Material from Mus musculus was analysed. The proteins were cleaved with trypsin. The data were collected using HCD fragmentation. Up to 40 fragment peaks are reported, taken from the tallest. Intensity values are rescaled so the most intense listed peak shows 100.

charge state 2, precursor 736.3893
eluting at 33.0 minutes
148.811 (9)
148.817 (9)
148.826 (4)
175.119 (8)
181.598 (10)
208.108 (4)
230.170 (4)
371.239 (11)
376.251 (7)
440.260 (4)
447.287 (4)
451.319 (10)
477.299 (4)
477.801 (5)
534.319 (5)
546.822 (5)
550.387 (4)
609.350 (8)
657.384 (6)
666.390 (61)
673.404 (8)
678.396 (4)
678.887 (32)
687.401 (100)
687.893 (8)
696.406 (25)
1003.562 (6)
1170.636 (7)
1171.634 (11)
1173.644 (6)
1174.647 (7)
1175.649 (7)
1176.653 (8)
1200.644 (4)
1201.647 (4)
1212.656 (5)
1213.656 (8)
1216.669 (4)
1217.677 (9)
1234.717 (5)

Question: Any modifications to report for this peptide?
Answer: Yes. Modification entry: a TMTpro tag on the N-terminus and phosphorylation on S7.

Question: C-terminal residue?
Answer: R = arginine.

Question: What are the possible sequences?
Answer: (tmtpro)-AASPFRS(ph)PVR
Assignment confidence: firm, 99%
Other candidates: -

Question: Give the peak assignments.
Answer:
- 175.119: y1
- 371.239: y3
- 376.251: b1
- 440.260: y4-H3PO4
- 447.287: b2
- 534.319: b3
- 687.401: precursor-H3PO4^2
- 1003.562: b7-H3PO4

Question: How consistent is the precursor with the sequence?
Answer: The computed m/z is 736.3907; the error is therefore -1.9 ppm.

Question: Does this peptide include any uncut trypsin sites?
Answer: Yes: after R6 (1 in all).

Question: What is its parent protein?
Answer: BAG family molecular chaperone regulator 3 (Bag3, Q9JLV1), residues 268 to 277.

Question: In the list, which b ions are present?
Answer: b1, b2 and b3.